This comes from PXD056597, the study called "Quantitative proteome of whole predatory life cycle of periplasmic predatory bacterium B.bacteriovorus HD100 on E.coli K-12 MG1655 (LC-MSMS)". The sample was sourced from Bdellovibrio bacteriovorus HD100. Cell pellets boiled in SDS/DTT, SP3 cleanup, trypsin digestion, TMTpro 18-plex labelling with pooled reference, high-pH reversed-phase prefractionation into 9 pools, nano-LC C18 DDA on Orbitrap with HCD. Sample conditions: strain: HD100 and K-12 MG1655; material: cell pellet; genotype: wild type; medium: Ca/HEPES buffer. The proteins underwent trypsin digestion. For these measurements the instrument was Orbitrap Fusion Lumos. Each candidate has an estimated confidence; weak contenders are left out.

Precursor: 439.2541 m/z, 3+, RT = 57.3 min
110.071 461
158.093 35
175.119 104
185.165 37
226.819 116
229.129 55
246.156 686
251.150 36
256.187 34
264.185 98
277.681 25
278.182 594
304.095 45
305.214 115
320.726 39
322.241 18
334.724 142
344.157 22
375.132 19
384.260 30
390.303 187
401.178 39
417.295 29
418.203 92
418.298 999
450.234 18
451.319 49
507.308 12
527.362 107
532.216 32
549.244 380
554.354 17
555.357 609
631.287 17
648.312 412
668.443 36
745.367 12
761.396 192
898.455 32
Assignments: imm. H at 110.071, y1-NH3 at 158.093, y1 at 175.119, y2-NH3 at 229.129, y2 at 246.156, int. HL at 251.150, b2++ at 278.182, int. MGD at 304.095, intact tag at 305.214, b3++ at 334.724, y3-NH3 at 344.157, int. MGDA at 375.132, b4++ at 384.260, a1 at 390.303, y4-NH3 at 401.178, y4 at 418.203, b1 at 418.298, a2 at 527.362, y5-NH3 at 532.216, y5 at 549.244, b2 at 555.357, y6-NH3 at 631.287, y6 at 648.312, b3 at 668.443, y7 at 761.396, y8 at 898.455
Best hit: [+304.2071]-IHLVMGDAR
Estimated probability: 99%
Could also be: nothing close
Calculated monoisotopic mass: 1314.7403 Da | Precursor mass error: +0.1 ppm | Explained intensity: 92% | Bond coverage: 7 of 8 | Measured neutral mass: 1314.740 Da | Residues whose order the peaks leave open: G6-D7